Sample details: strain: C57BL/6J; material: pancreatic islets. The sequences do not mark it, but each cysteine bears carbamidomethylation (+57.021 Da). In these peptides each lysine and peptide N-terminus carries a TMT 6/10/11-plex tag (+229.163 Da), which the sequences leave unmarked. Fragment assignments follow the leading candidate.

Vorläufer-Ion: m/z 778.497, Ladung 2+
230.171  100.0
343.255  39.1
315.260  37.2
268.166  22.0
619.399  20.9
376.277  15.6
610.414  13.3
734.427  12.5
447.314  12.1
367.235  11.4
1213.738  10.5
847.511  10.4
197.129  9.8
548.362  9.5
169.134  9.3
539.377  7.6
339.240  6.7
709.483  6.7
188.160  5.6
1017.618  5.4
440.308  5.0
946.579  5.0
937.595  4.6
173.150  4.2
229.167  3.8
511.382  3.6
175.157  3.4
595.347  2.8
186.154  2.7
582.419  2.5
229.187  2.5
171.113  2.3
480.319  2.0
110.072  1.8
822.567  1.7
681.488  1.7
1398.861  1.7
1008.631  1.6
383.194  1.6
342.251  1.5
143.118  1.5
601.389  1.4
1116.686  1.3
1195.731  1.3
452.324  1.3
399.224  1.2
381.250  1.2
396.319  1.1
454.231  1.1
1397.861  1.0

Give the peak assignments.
{"376.277": "y1", "447.314": "y2", "548.362": "y3", "619.399": "y4", "734.427": "y5", "847.511": "y6", "946.579": "y7", "1017.618": "y8", "1116.686": "y9", "1213.738": "y10", "343.255": "b1", "440.308": "b2", "539.377": "b3", "610.414": "b4", "709.483": "b5", "822.567": "b6", "937.595": "b7", "1008.631": "b8", "601.389": "y4-H2O", "1195.731": "y10-H2O", "315.260": "a1", "511.382": "a3", "582.419": "a4", "681.488": "a5", "143.118": "int. VA-CO", "169.134": "int. PV-CO", "171.113": "int. VA", "197.129": "int. PV", "268.166": "int. PVA", "367.235": "int. PVAV", "399.224": "int. AVIN[Deamidated]", "480.319": "int. PVAVI", "595.347": "int. PVAVIN[Deamidated]", "230.171": "tag ion"}

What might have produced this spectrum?
LPVAVIN[Deamidated]ATAK
Confidence in the match: 99%

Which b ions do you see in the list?
b1, b2, b3, b4, b5, b6, b7 and b8.